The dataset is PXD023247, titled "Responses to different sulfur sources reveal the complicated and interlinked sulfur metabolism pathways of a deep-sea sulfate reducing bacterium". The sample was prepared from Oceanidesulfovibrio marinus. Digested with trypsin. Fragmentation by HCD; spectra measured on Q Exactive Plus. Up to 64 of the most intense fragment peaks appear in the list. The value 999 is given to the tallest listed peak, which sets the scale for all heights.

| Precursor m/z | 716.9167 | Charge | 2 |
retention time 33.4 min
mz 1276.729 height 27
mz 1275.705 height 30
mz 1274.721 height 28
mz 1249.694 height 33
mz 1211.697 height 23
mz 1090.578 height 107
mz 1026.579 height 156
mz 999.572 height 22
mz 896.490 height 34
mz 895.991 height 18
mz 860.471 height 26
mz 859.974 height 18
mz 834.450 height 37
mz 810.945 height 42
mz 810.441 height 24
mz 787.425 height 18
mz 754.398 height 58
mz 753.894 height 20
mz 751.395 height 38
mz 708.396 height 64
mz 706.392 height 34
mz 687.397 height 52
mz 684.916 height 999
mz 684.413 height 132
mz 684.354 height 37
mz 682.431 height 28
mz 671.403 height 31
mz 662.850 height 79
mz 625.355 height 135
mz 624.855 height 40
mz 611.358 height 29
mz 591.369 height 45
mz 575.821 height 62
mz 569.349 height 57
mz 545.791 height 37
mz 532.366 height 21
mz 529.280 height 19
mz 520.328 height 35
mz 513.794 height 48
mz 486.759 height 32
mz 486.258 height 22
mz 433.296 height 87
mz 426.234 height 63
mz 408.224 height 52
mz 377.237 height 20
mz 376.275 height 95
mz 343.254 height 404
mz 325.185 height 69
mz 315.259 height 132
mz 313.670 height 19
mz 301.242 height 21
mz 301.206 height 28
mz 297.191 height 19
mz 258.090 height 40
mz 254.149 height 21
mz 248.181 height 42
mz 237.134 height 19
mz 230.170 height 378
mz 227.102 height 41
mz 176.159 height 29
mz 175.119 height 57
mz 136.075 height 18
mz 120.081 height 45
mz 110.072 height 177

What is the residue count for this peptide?
Residue count: 10.

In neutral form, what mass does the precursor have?
1431.819 Da, obtained as 2 × (m/z − 1.00728).

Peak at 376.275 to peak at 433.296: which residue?
Observed 57.021, residue mass 57.021, matched to glycine (G).

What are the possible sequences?
1. [TMT6plex]-LPEIGGGM[Oxidation]GK[TMT6plex] [very strong]

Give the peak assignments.
y1 at 376.275, y2 at 433.296, y6 at 751.395, y9 at 1090.578, y9++ at 545.791, b1 at 343.254, b3 at 569.349, b4 at 682.431, y6-CH4SO at 687.397, y9-CH4SO at 1026.579, y9-CH4SO++ at 513.794, a1 at 315.259, prec-CH4SO++ at 684.916, prec-NH3++ at 708.396, whole tag at 230.170

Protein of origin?
Sec-independent protein translocase protein TatA (tatA, A0A6P1ZFB4), residues 26 to 35.

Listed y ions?
y1, y2, y6 and y9.

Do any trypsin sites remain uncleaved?
No.

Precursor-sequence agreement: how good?
Calculated m/z: 716.9153; error: +1.9 ppm.